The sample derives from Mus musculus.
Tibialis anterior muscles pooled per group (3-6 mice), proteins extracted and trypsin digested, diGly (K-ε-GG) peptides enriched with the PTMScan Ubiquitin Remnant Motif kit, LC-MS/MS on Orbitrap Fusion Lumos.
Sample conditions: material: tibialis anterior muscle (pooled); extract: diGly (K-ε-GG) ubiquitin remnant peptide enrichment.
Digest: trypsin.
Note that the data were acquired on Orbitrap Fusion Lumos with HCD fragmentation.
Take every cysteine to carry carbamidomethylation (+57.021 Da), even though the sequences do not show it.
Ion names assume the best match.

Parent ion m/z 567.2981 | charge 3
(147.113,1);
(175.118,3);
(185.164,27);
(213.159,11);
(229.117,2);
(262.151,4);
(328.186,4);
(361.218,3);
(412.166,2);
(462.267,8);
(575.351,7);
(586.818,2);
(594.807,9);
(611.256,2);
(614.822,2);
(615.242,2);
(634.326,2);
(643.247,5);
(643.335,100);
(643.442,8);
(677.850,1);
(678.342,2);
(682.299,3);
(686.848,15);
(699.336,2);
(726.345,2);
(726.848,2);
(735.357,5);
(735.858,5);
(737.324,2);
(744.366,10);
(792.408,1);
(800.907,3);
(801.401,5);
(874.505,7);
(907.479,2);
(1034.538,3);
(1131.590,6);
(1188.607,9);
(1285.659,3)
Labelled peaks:
175.118,y1 +R
262.151,y2 +S
361.218,y3 +V
462.267,y4 +T
575.351,y5 +L
874.505,y7 +GK[GG]
1034.538,y8 +C
1131.590,y9 +P
1188.607,y10 +G
594.807,y10^2+
1285.659,y11 +P
643.335,y11^2+
686.848,y12^2+ +S
744.366,y13^2+ +D
800.907,y14^2+ +L
213.159,b2 +VL
328.186,b3 +D
634.326,y11-H2O^2+
677.850,y12-H2O^2+
678.342,y12-NH3^2+
735.357,y13-H2O^2+
735.858,y13-NH3^2+
185.164,a2
229.117,LD internal
412.166,PGPC internal
Peptide: VLDSPGPCGK[GG]LTVSR (99%)
Modifications: a diglycine remnant of ubiquitin on K10
Chemical formula: C71H122N22O24S
Calculated mass: 1698.8723 Da
From protein: Titin (Ttn, A2ASS6)
Species: Mus musculus
Measured neutral mass: 1698.872 Da